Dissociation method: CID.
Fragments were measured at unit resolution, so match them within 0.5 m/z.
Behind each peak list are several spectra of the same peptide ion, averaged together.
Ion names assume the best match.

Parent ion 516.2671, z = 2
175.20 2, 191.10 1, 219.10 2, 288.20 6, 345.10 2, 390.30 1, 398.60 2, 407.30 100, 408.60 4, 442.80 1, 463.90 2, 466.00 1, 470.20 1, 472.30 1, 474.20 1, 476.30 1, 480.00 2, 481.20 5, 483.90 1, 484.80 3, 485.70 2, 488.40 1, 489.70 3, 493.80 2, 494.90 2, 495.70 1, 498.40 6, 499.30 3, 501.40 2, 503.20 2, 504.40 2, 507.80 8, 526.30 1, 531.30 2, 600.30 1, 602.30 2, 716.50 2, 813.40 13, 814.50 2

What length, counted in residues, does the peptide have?
Its length is 9 residues.

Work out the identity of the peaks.
602.30 (y5), 813.40 (y7 +PN), 407.30 (y7^2), 219.10 (b2 +FA), 814.50 (y7 M+1)

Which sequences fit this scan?
  FAPNANEIR (almost certain, 99%)

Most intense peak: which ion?
mz=407.30; ion=y7^2; description=the last 7 residues (PNANEIR), charge 2+

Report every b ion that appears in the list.
b2.

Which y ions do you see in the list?
y5 and y7.

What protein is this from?
ATP-dependent RNA helicase dbp5 (dbp5, Q09747), residues 307 to 315.